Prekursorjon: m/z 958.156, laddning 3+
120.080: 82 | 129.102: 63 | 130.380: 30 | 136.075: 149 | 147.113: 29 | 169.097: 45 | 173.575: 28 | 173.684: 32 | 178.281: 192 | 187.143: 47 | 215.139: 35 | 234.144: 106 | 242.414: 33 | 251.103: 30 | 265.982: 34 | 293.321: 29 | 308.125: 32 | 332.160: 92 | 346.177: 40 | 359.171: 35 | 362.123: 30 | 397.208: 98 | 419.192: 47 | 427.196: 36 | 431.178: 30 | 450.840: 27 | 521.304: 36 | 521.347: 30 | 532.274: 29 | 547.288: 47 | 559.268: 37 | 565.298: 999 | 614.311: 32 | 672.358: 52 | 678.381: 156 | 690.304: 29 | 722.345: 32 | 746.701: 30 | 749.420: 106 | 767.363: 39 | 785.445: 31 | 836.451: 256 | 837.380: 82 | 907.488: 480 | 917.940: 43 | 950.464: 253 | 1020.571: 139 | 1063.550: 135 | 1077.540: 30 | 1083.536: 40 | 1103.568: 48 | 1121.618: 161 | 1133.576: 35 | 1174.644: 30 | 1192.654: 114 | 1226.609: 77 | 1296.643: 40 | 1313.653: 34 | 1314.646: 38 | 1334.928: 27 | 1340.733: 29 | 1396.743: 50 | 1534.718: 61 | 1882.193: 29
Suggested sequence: FMKTEEAIIYSYGFATIASAIPAYSK
How sure: 99%
Lower-ranked matches: none close
Calculated mass: 2871.4405 Da; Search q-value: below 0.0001; Protein: Serine palmitoyltransferase 1 (SPTLC1, O15269); Precursor neutral mass: 2871.446 Da
Fragment ions:
y5 565.298
y9 907.488
y8 836.451
b8 950.464
y11 1121.618
y6 678.381
Y immonium 136.075
y10 1020.571
b9 1063.550
y12 1192.654
y7 749.420
y2 234.144
y3 397.208
internal PAY 332.160
F immonium 120.080
b7 837.380
b10 1226.609
y1-H2O 129.102
y14 1396.743
y5-H2O 547.288
b7++ 419.192
internal TI-CO 187.143
internal PA 169.097
b16-H2O++ 917.940
b13++ 767.363
b11 M+1 1314.646
internal TI 215.139
b11 1313.653
internal SYG 308.125
internal TEEA 431.178
y12-H2O 1174.644
internal YS 251.103
b9++ 532.274
y1 147.113

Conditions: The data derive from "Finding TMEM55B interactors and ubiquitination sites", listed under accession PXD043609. Sample from Homo sapiens. Conditions of this sample: strain: U2OS; material: cells; genotype: overexpression of TMEM55B-GFP; extract: GFP immunoprecipitation, gel bands. Digestion protease: trypsin. Instrument used: Orbitrap Fusion Lumos. Fragmentation used: HCD.